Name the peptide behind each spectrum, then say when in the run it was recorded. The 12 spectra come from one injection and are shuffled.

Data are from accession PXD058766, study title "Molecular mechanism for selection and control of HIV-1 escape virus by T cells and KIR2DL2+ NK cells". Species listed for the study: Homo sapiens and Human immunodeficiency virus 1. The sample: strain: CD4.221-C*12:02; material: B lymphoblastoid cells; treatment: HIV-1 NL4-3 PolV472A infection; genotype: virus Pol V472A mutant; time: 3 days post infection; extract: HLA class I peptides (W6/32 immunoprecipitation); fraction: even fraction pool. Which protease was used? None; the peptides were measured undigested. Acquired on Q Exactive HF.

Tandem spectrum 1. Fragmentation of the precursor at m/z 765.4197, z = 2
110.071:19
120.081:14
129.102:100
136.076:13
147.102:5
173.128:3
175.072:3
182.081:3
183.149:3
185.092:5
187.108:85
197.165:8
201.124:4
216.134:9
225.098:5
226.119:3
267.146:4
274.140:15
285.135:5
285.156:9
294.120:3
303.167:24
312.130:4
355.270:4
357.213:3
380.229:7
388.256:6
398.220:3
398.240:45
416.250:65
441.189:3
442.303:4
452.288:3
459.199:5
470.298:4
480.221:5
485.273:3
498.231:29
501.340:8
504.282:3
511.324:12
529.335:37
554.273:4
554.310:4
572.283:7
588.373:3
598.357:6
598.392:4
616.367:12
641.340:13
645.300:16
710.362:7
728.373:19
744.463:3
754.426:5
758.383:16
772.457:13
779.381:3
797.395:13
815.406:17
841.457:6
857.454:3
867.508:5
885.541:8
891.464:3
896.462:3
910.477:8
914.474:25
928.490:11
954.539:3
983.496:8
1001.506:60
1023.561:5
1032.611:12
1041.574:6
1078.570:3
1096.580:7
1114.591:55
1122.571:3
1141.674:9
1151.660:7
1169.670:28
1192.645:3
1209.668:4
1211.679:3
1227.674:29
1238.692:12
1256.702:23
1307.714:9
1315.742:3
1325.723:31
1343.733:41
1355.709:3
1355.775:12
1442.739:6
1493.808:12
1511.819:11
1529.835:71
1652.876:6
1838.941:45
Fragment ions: 110.071 immonium H | 120.081 immonium F | 173.128 int(LS-CO) | 175.072 b2 | 185.092 int(SP) | 187.108 y2 | 201.124 int(LS) | 216.134 int(SK) | 225.098 int(HS) | 274.140 y3 | 285.135 int(FH) | 285.156 b3-H2O | 294.120 int(HSS-H2O) | 303.167 b3 | 312.130 int(HSS) | 355.270 int(KLL) | 357.213 int(LSGV) | 388.256 a4 | 398.220 int(LFH) | 398.240 b4-H2O | 416.250 b4 | 442.303 int(SKLL) | 459.199 int(FHSS) | 480.221 y5-H2O | 498.231 y5 | 501.340 a5 | 511.324 b5-H2O | 529.335 b5 | 588.373 a6 | 598.357 b6-H2O | 616.367 b6 | 645.300 y6 | 744.463 a8 | 758.383 y7 | 772.457 b8 | 857.454 y8 | 885.541 b9 | 896.462 y9-H2O | 914.474 y9 | 983.496 y10-H2O | 1001.506 y10 | 1032.611 b10 | 1096.580 y11-H2O | 1114.591 y11 | 1141.674 a11 | 1151.660 b11-H2O | 1169.670 b11 | 1209.668 y12-H2O | 1227.674 y12 | 1238.692 b12-H2O | 1256.702 b12 | 1315.742 a13 | 1325.723 b13-H2O | 1343.733 b13 | 1355.775 y13 | 1529.835 p
Top hit: SSKLLSGVLFHSSPA
ID confidence: secure
Recorded at 56.7 min

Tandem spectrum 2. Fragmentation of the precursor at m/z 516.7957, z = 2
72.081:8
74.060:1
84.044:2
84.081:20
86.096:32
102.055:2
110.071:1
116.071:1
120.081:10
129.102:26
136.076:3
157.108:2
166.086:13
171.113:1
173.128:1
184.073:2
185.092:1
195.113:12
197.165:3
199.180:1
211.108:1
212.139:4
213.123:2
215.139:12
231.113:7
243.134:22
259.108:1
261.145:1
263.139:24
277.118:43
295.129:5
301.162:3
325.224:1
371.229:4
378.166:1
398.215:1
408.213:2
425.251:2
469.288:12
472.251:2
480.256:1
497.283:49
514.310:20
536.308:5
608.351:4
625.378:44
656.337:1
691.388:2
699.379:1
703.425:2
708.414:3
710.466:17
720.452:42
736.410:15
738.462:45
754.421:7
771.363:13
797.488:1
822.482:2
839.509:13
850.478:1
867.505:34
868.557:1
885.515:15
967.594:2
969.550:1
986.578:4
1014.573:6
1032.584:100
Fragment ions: 72.081 immonium V | 84.044 immonium E-H2O | 84.081 immonium K-NH3 | 86.096 immonium L/I | 102.055 immonium E | 120.081 immonium F | 166.086 y1 | 215.139 int(LE-CO) | 243.134 int(LE) | 277.118 y2-H2O | 295.129 y2 | 301.162 b3 | 325.224 int(PVK) | 371.229 int(KLE) | 398.215 b4 | 408.213 y3 | 425.251 b8-H2O²⁺ | 469.288 a5 | 480.256 b5-NH3 | 497.283 b5 | 536.308 y4 | 608.351 b6-NH3 | 625.378 b6 | 710.466 a7 | 720.452 b7-H2O | 738.462 b7 | 839.509 a8 | 850.478 b8-NH3 | 867.505 b8 | 1032.584 p
Top hit: RSGPVKLEF
ID confidence: secure
Recorded at 45.4 min

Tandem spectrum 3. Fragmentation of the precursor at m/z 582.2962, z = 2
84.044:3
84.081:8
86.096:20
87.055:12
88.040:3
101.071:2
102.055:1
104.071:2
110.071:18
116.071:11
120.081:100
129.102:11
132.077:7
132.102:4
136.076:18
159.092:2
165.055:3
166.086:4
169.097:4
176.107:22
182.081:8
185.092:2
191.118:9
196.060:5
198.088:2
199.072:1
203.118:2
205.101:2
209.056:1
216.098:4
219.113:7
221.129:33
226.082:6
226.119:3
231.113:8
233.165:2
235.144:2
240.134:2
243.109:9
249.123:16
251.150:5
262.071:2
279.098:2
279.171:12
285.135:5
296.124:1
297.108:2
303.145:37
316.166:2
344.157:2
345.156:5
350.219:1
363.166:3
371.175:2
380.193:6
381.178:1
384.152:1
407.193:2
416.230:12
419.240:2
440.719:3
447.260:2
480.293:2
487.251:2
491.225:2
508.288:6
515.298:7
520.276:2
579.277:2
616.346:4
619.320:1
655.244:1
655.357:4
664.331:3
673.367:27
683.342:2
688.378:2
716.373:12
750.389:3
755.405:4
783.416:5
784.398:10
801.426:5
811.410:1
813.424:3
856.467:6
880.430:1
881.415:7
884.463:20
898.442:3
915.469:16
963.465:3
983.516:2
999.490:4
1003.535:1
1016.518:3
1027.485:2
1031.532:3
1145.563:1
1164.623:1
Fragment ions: 84.044 immonium Q-NH3 | 86.096 immonium L/I | 87.055 immonium N | 101.071 immonium Q | 110.071 immonium H | 120.081 immonium F | 166.086 y1 | 198.088 int(TN-H2O) | 216.098 int(TN) | 221.129 a2 | 231.113 b2-H2O | 243.109 int(NQ) | 249.123 b2 | 251.150 int(IH) | 285.135 y2-H2O | 303.145 y2 | 344.157 int(TNQ) | 345.156 b3-H2O | 350.219 int(VIH) | 363.166 b3 | 416.230 y3 | 491.225 b4 | 515.298 y4 | 616.346 y5 | 655.357 y6-H2O | 673.367 y6 | 783.416 y7-H2O | 784.398 y7-NH3 | 801.426 y7 | 898.442 y8-NH3 | 915.469 y8 | 999.490 y9-NH3 | 1016.518 y9
Top hit: FTNQGTVIHF
ID confidence: secure
Recorded at 58.4 min

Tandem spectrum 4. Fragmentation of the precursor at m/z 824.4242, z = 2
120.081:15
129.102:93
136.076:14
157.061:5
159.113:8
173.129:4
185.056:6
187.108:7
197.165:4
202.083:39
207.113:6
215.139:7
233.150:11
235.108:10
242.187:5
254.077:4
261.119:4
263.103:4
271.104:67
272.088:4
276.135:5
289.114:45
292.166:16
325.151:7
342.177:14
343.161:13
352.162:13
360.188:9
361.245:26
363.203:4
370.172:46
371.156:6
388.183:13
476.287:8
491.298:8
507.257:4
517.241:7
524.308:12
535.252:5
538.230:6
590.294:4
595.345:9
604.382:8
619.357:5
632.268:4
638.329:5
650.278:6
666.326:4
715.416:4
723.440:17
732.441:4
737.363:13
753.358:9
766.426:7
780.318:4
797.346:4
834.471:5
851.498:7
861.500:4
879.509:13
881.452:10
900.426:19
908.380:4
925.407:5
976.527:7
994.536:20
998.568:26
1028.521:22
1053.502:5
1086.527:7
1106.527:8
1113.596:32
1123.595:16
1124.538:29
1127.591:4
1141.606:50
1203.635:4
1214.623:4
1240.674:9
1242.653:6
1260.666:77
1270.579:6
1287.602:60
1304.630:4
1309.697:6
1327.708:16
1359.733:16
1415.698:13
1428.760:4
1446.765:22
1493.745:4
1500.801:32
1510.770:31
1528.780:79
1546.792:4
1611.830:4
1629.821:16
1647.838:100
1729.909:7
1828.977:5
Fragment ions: 120.081 immonium F | 136.076 immonium Y | 159.113 int(SV-CO) | 185.056 b2-NH3 | 187.108 int(SV) | 202.083 b2 | 207.113 int(AY-CO) | 215.139 y2-H2O | 233.150 y2 | 235.108 int(AY) | 242.187 int(KL) | 261.119 a3 | 263.103 int(FD) | 271.104 b3-H2O | 272.088 b3-NH3 | 276.135 int(FQ) | 289.114 b3 | 292.166 int(YK) | 360.188 a4 | 361.245 y3 | 363.203 int(KAY) | 370.172 b4-H2O | 371.156 b4-NH3 | 388.183 b4 | 476.287 int(AYKL) | 491.298 int(KAYK) | 507.257 a5 | 517.241 b5-H2O | 524.308 y4 | 535.252 b5 | 538.230 int(FDFQ) | 595.345 y5 | 632.268 b6-H2O | 650.278 b6 | 723.440 y6 | 780.318 b7-NH3 | 797.346 b7 | 834.471 y7-NH3 | 851.498 y7 | 908.380 b8-NH3 | 925.407 b8 | 998.568 y8 | 1053.502 b9 | 1106.527 b10-H2O | 1113.596 y9 | 1124.538 b10 | 1242.653 y10-H2O | 1260.666 y10 | 1270.579 b11-NH3 | 1287.602 b11 | 1359.733 y11 | 1415.698 b12 | 1428.760 y12-H2O | 1446.765 y12 | 1510.770 b13-H2O | 1528.780 b13 | 1647.838 p
Top hit: SNSVFDFQKAYKLT
ID confidence: secure
Apparently also in the isolation window: SLSNLQVTQPTVGMNFKTPRGPV, charge 3, m/z 824.44; its peaks: 1203.635 y11 | 1500.801 y14 | 1729.909 y16 | 1828.977 y17
Recorded at 62.0 min

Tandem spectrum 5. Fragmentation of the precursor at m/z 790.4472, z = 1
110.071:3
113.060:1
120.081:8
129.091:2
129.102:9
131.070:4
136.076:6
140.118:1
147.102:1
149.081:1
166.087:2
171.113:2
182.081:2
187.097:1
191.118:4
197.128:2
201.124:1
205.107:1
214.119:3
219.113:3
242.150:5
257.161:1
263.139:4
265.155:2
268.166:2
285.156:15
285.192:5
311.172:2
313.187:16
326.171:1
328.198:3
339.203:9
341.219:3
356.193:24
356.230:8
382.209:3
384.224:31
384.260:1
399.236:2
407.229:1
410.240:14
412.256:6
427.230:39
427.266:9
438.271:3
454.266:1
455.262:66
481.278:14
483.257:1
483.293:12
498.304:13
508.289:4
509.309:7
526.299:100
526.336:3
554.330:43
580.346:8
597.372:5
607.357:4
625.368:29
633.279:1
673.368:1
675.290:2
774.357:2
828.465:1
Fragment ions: 120.081 immonium F | 166.087 y1 | 171.113 b2 | 214.119 int(AAA) | 242.150 b3 | 265.155 y2 | 285.156 int(AAAA) | 285.192 a4 | 313.187 b4 | 356.230 a5 | 384.224 b5 | 407.229 y4 | 427.266 a6 | 455.262 b6 | 498.304 a7 | 508.289 b7-H2O | 526.299 b7 | 597.372 a8 | 607.357 b8-H2O | 625.368 b8
Top hit: VAAAAAAVF
ID confidence: secure
Recorded at 61.2 min

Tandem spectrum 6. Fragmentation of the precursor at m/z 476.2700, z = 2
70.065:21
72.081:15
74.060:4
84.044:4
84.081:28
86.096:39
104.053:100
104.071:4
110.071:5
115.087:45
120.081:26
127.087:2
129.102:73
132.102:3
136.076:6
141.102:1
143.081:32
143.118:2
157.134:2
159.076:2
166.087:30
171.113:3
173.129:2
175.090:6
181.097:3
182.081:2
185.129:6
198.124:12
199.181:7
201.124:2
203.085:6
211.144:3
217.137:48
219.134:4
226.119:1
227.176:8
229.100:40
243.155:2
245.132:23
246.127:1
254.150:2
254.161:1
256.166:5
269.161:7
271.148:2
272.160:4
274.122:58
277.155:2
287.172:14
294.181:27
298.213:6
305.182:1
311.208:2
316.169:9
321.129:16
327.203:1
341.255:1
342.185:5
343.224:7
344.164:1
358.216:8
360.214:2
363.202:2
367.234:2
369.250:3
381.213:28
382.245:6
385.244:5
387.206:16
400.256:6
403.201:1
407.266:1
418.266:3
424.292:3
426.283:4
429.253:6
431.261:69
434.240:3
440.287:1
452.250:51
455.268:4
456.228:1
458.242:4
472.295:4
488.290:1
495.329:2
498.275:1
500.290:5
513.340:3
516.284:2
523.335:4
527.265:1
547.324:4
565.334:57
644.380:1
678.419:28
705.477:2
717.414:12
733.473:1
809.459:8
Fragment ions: 84.081 immonium K-NH3 | 86.096 immonium L/I | 104.053 immonium M | 115.087 a2 | 120.081 immonium F | 143.081 b2 | 157.134 int(LA-CO) | 159.076 int(AS) | 166.087 y1 | 175.090 int(AM-CO) | 185.129 int(LA) | 199.181 int(LL-CO) | 203.085 int(AM) | 217.137 int(ML-CO) | 227.176 int(LL) | 245.132 int(ML) | 246.127 a3 | 254.150 int(LAS-H2O) | 269.161 int(ASK-H2O) | 272.160 int(LAS) | 274.122 b3 | 277.155 y2-NH3 | 287.172 int(ASK) | 294.181 y2 | 298.213 int(LLA) | 316.169 int(AML) | 358.216 int(MLL) | 363.202 y3-H2O | 381.213 y3 | 385.244 int(LLAS) | 387.206 b4 | 400.256 int(LASK) | 429.253 int(AMLL) | 434.240 y4-H2O | 452.250 y4 | 472.295 a5 | 500.290 b5 | 547.324 y5-H2O | 565.334 y5 | 678.419 y6 | 809.459 y7
Top hit: AAMLLASKF
ID confidence: secure
Recorded at 60.0 min

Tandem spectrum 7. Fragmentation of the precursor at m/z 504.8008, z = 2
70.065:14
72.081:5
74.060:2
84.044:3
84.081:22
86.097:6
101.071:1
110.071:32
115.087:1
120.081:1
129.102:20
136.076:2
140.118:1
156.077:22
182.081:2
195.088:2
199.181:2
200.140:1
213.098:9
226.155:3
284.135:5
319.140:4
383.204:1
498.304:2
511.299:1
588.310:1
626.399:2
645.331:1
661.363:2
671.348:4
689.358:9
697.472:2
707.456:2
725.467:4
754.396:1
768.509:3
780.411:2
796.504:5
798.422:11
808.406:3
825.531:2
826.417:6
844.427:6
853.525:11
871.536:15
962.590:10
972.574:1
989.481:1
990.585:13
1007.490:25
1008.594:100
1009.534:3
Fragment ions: 72.081 immonium V | 84.081 immonium K-NH3 | 86.097 immonium L/I | 110.071 immonium H | 156.077 y1 | 195.088 y2-H2O | 199.181 a2 | 213.098 y2 | 284.135 y3 | 383.204 y4 | 498.304 b4 | 511.299 y5 | 626.399 b5 | 697.472 a6 | 707.456 b6-H2O | 725.467 b6 | 768.509 a7 | 796.504 b7 | 825.531 a8 | 853.525 b8 | 1008.594 p
Top hit: LIRDKVAGH
ID confidence: secure
Recorded at 27.6 min

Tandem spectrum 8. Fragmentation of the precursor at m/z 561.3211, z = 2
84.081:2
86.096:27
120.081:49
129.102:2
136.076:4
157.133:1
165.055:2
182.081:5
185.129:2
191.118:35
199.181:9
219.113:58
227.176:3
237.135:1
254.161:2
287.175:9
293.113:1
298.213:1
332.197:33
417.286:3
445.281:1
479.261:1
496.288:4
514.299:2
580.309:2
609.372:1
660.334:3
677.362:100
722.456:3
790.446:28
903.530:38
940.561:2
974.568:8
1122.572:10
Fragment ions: 86.096 immonium L/I | 120.081 immonium F | 136.076 immonium Y | 157.133 int(AL-CO) | 182.081 y1 | 185.129 int(AL) | 191.118 a2 | 199.181 int(LL-CO) | 219.113 b2 | 227.176 int(LL) | 254.161 int(PR) | 293.113 y2-H2O | 298.213 int(ALL) | 332.197 b3 | 417.286 a4 | 445.281 b4 | 496.288 int(PRLE) | 580.309 y4 | 660.334 y5-NH3 | 677.362 y5 | 790.446 y6 | 903.530 y7 | 940.561 b8 | 974.568 y8
Top hit: FALLPRLEY
ID confidence: secure
Recorded at 73.5 min

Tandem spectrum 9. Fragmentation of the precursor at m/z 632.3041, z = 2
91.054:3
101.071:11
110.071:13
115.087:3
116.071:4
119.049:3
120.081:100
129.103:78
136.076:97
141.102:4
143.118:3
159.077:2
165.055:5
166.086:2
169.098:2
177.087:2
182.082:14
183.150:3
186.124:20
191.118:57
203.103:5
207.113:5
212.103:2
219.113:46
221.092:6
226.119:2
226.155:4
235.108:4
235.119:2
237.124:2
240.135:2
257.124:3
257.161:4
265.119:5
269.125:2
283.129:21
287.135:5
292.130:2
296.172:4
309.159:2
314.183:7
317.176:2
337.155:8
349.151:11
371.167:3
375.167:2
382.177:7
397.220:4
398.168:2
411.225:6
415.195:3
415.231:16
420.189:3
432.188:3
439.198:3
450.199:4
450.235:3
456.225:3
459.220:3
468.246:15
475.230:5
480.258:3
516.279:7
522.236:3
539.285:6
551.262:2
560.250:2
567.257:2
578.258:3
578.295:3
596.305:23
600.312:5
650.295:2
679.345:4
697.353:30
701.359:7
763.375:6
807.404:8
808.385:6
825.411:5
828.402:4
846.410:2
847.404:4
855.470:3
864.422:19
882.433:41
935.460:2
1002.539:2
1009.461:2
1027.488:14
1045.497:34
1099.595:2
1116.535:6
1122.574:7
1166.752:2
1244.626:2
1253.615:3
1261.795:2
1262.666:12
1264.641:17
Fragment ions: 101.071 immonium Q | 120.081 immonium F | 136.076 immonium Y | 159.077 int(TG) | 182.082 y1 | 186.124 int(GK) | 191.118 a2 | 207.113 int(AY-CO) | 219.113 b2 | 221.092 int(YG) | 235.108 int(AY) | 257.161 int(AGK) | 265.119 y2-H2O | 269.125 int(GQT-H2O) | 283.129 y2 | 287.135 int(GQT) | 292.130 int(AYG) | 314.183 int(GAGK) | 349.151 int(YGQ) | 382.177 b3 | 411.225 y3 | 420.189 int(AYGQ) | 439.198 b4 | 450.199 int(YGQT) | 450.235 y4-H2O | 468.246 y4 | 539.285 y5 | 567.257 b5 | 578.295 y6-H2O | 596.305 y6 | 650.295 b6-H2O | 679.345 y7-H2O | 697.353 y7 | 807.404 y8-H2O | 808.385 y8-NH3 | 825.411 y8 | 864.422 y9-H2O | 882.433 y9 | 1027.488 y10-H2O | 1045.497 y10 | 1116.535 y11
Top hit: FAYGQTGAGKTY
ID confidence: secure
Recorded at 43.1 min

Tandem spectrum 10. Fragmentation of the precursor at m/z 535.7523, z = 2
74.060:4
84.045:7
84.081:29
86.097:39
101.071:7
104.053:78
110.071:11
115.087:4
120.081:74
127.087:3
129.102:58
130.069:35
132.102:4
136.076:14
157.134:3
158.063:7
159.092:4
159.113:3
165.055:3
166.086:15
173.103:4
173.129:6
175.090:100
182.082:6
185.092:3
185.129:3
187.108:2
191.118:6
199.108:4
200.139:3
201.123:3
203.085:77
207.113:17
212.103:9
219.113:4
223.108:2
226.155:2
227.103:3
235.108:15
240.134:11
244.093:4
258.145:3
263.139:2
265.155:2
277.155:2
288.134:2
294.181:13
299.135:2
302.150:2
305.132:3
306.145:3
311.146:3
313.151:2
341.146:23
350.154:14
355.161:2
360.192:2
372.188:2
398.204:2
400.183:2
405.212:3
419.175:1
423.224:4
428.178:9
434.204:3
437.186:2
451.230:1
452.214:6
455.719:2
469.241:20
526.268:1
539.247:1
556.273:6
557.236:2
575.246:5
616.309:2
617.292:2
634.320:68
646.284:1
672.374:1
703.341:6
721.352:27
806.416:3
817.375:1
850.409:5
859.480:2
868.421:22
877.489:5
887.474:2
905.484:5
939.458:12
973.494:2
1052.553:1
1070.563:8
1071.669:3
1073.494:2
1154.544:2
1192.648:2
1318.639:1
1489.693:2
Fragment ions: 84.045 immonium E-H2O | 84.081 immonium K-NH3 | 104.053 immonium M | 120.081 immonium F | 166.086 y1 | 175.090 a2 | 185.092 int(SP) | 191.118 int(AF-CO) | 203.085 b2 | 207.113 int(FS-CO) | 212.103 int(PN) | 219.113 int(AF) | 235.108 int(FS) | 240.134 int(EK-H2O) | 244.093 int(NE) | 258.145 int(EK) | 277.155 y2-NH3 | 288.134 int(AFS-H2O) | 294.181 y2 | 299.135 int(SPN) | 306.145 int(AFS) | 341.146 int(PNE) | 350.154 b3 | 372.188 int(NEK) | 405.212 y3-H2O | 419.175 b4-H2O | 423.224 y3 | 428.178 int(SPNE) | 437.186 b4 | 469.241 int(PNEK) | 616.309 y5-H2O | 617.292 y5-NH3 | 634.320 y5 | 703.341 y6-H2O | 721.352 y6 | 850.409 y7-H2O | 868.421 y7 | 939.458 y8
Top hit: MAFSPNEKF
ID confidence: secure
Recorded at 53.6 min

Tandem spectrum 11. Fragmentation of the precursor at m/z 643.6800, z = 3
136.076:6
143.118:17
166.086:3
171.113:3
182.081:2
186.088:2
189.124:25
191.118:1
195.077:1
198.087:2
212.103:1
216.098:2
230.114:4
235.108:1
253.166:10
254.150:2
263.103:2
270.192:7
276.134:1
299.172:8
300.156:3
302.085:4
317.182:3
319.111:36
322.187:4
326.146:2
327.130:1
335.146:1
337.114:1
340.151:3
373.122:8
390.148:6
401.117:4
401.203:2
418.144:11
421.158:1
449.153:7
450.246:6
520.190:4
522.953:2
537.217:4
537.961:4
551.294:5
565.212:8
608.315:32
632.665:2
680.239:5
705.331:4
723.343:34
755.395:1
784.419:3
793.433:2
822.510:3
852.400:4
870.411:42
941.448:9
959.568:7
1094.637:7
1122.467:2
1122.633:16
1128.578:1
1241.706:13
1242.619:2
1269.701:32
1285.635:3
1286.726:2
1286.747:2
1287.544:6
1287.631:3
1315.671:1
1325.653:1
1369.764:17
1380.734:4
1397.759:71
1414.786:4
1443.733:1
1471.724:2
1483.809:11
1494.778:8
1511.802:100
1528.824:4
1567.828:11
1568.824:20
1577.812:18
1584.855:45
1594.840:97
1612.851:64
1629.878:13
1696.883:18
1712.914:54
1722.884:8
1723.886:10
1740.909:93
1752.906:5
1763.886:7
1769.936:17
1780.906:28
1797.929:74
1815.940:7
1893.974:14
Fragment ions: 136.076 immonium Y | 171.113 y2-H2O | 186.088 int(QG) | 189.124 y2 | 198.087 int(NT-H2O) | 212.103 int(TQ-H2O) | 216.098 int(NT) | 230.114 int(TQ) | 253.166 b2-NH3 | 270.192 b2 | 276.134 int(FQ) | 299.172 y3-H2O | 300.156 y3-NH3 | 317.182 y3 | 401.203 y4-NH3 | 822.510 b6 | 959.568 b7 | 1094.637 a8 | 1122.633 b8 | 1241.706 a9 | 1269.701 b9 | 1369.764 a10 | 1380.734 b10-NH3 | 1397.759 b10 | 1483.809 a11 | 1494.778 b11-NH3 | 1511.802 b11 | 1584.855 a12 | 1594.840 b12-H2O | 1612.851 b12 | 1712.914 a13 | 1722.884 b13-H2O | 1723.886 b13-NH3 | 1740.909 b13 | 1769.936 a14 | 1780.906 b14-NH3 | 1797.929 b14 | 1815.940 y14
Top hit: IRPLWRHYFQNTQGL
ID confidence: secure
Recorded at 54.5 min

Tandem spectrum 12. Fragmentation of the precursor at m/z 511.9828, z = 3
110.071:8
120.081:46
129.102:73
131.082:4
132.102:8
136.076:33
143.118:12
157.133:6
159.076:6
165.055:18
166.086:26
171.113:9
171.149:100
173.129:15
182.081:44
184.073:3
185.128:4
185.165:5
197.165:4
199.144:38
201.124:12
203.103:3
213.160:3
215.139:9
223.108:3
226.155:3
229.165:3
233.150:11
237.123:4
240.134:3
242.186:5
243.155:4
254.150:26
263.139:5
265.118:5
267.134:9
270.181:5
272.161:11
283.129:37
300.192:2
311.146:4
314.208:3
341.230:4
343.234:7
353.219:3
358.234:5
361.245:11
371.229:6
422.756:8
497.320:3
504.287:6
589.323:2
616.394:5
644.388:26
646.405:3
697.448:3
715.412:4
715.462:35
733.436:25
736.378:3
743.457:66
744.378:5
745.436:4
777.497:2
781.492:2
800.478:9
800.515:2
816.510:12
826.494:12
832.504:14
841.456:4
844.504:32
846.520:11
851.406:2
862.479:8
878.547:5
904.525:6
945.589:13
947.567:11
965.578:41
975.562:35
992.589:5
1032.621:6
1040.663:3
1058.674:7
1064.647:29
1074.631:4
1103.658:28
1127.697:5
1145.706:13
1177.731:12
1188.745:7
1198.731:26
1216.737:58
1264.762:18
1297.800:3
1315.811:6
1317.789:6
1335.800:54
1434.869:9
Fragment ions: 120.081 immonium F | 171.149 a2 | 199.144 b2 | 215.139 y2-H2O | 233.150 y2 | 242.186 a3 | 254.150 int(ASL-H2O) | 270.181 b3 | 272.161 int(ASL) | 300.192 int(SLV) | 343.234 y3-H2O | 361.245 y3 | 371.229 int(VASL) | 777.497 y6 | 878.547 y7 | 947.567 y8-H2O | 965.578 y8 | 1064.647 y9 | 1177.731 y10 | 1264.762 y11 | 1317.789 y12-H2O | 1335.800 y12 | 1434.869 y13
Top hit: VVASLVSTRFIKLT
ID confidence: secure
Recorded at 62.5 min